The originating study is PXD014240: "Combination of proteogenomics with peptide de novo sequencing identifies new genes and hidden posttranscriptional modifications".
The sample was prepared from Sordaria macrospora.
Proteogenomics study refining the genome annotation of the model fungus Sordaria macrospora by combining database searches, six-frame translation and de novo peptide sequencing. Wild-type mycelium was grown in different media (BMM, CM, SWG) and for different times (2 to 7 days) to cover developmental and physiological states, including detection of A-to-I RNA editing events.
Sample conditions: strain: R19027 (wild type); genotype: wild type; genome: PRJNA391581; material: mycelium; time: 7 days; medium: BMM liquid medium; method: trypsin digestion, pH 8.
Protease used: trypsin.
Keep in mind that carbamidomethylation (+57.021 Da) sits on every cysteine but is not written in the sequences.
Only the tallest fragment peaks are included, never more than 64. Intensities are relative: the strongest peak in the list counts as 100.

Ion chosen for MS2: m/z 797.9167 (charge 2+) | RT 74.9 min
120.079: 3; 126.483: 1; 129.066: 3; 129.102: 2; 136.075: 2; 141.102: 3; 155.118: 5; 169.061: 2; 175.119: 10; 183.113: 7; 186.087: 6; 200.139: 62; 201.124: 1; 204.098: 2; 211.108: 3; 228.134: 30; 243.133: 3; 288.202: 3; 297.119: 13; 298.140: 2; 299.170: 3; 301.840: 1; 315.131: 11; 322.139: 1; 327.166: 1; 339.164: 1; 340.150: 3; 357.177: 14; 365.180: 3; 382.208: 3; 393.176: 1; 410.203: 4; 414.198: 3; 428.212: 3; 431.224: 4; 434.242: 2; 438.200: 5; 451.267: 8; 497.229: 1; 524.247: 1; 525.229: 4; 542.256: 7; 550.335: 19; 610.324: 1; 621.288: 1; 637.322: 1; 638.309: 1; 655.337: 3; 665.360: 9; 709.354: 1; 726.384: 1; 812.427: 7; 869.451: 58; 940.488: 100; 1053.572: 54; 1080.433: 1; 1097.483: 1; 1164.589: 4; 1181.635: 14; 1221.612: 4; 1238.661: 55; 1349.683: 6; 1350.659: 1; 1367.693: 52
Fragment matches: 120.079: F immonium, 129.066: internal AG, 136.075: Y immonium, 175.119: y1+, 186.087: internal GQ, 200.139: a2+, 211.108: b2-NH3+, 228.134: b2+, 243.133: internal IE, 288.202: y2+, 297.119: internal EGQ-H2O, 299.170: internal GQI, 315.131: internal EGQ, 339.164: b3-H2O+, 340.150: b3-NH3+, 357.177: b3+, 414.198: b4+, 428.212: internal IEGQ, 434.242: y3-NH3+, 451.267: y3+, 524.247: b5-H2O+, 525.229: b5-NH3+, 542.256: b5+, 550.335: y4+, 638.309: b6-NH3+, 655.337: b6+, 665.360: y5+, 709.354: b7-NH3+, 726.384: b7+, 812.427: y6+, 869.451: y7+, 940.488: y8+, 1053.572: y9+, 1181.635: y10+, 1238.661: y11+, 1349.683: y12-H2O+, 1350.659: y12-NH3+, 1367.693: y12+
What it could be: {"NIEGQIAGFDVYLR": 0.99}
Modifications: none
Formula: C72H111N19O22
Calculated monoisotopic mass: 1593.8151 Da
Precursor error: +2.3 ppm
Precursor neutral mass: 1593.819 Da